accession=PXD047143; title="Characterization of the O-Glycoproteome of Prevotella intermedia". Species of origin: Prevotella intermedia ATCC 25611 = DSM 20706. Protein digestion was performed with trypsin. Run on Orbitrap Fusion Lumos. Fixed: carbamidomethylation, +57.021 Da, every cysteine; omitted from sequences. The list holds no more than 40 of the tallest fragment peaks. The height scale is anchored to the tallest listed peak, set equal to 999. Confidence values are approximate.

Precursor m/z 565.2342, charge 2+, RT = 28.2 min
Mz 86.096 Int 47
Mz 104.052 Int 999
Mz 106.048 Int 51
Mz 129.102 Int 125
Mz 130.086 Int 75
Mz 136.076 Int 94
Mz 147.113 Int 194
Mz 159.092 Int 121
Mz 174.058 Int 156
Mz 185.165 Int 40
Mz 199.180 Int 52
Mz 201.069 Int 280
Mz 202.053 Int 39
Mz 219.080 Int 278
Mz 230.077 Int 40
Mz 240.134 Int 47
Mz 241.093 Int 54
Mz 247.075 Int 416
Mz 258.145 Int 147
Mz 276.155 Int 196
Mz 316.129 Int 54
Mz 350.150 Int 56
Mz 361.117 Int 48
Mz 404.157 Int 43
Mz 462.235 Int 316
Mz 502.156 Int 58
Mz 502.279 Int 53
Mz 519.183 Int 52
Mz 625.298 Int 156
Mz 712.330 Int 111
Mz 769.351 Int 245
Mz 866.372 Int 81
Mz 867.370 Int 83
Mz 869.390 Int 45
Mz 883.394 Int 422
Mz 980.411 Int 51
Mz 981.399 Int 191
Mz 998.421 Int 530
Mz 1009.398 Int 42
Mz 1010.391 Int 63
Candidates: {"MDNGSYWEK": 0.99}
Modifications: none
Formula: C49H68N12O17S
Theoretical neutral mass: 1128.4546 Da
Precursor mass error: -0.7 ppm
Backbone bonds with an ion: 8 of 8
Precursor neutral mass: 1128.454 Da
Order not shown by the fragments: none
Fragment matches: 147.113 [y1], 276.155 [y2], 462.235 [y3], 625.298 [y4], 712.330 [y5], 769.351 [y6], 883.394 [y7], 998.421 [y8], 247.075 [b2], 361.117 [b3], 129.102 [y1-H2O], 130.086 [y1-NH3], 258.145 [y2-H2O], 866.372 [y7-NH3], 980.411 [y8-H2O], 981.399 [y8-NH3], 219.080 [a2], 230.077 [internal DN], 316.129 [internal WE], 350.150 [internal YW], 104.052 [imm. M], 136.076 [imm. Y], 159.092 [imm. W], 867.370 [y7-NH3 isotope]